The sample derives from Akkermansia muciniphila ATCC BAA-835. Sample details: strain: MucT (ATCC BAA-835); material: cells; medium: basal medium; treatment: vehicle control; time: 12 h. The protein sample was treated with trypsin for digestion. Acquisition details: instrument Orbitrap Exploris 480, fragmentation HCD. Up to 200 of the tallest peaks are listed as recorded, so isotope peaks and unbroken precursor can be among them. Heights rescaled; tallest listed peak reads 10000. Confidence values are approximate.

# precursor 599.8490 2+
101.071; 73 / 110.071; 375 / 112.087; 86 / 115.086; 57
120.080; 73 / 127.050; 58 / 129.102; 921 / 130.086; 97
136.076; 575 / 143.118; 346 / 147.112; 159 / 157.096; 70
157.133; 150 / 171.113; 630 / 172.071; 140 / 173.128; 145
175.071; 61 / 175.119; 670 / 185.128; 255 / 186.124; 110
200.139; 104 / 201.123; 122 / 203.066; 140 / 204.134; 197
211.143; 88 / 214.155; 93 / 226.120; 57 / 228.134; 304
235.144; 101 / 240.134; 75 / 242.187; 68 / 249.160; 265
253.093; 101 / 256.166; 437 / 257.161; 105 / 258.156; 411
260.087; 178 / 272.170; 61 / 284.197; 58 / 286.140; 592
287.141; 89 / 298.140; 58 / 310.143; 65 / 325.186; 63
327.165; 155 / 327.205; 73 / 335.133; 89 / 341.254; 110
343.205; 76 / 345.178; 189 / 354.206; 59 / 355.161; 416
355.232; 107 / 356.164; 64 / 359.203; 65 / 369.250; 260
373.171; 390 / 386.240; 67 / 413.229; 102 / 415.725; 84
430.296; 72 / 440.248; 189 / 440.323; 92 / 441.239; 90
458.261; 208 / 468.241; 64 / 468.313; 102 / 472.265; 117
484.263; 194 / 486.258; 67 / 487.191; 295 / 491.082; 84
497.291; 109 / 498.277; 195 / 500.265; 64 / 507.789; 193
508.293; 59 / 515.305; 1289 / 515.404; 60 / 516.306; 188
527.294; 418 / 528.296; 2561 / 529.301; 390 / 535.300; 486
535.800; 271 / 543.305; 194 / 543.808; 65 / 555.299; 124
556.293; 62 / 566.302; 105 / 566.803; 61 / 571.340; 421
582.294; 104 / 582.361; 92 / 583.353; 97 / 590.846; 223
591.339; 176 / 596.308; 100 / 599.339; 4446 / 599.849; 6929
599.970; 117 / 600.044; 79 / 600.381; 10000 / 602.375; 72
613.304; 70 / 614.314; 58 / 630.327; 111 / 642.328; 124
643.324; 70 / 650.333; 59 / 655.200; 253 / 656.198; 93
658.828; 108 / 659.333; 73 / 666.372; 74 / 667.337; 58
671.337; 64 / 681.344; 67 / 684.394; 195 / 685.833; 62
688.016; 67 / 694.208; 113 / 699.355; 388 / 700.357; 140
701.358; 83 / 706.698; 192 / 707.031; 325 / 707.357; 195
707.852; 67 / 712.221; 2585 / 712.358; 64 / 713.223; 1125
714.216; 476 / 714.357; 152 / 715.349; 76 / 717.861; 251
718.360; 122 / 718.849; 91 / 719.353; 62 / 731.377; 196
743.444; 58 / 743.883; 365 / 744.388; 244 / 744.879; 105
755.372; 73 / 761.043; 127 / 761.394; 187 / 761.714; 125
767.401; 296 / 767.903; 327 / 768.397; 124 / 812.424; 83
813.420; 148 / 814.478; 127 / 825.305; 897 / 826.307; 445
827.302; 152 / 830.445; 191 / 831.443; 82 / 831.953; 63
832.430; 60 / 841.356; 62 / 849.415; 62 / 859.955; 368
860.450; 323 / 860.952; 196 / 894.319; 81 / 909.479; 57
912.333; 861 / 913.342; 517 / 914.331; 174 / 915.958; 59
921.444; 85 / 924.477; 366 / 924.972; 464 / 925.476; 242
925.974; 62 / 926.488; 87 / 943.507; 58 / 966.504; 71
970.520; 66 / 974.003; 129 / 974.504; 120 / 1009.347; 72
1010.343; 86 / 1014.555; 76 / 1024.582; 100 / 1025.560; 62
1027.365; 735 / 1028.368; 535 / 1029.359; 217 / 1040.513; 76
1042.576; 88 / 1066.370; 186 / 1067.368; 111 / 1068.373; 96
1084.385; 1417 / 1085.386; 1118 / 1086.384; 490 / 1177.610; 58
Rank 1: LAALVTDPSRR (confident, 99%)
PTMs: none
Formula: C51H91N17O16
Intensity explained: 21%
Protein match: Uncharacterized protein (Amuc_1272, B2URL2)
Residues: 17-27
Neutral mass: 1197.683 Da
Assigned peaks:
immonium R-NH3	112.087
a(2)	157.133
y(1)	175.119
b(2)	185.128
b(3)	256.166
a(4)	341.254
b(4)	369.250
y(7) 2+	415.725
a(5)	440.323
b(5)	468.313
y(8) 2+	472.265
y(4)-H2O	497.291
y(4)-NH3	498.277
y(9) 2+	507.789
y(9) 2+ iso1	508.293
y(4)	515.305
y(4) iso1	516.306
y(10) 2+	543.305
y(10) 2+ iso1	543.808
precursor-H2O 2+	590.846
precursor-NH3 2+	591.339
precursor 2+	599.849
y(5)-NH3	613.304
y(5)	630.327
b(7)-H2O	666.372
b(7)	684.394
y(6)-NH3	714.357
y(6)	731.377
y(7)-H2O	812.424
y(7)-NH3	813.420
y(7)	830.445
y(7) iso1	831.443
y(9)	1014.555
b(10)	1024.582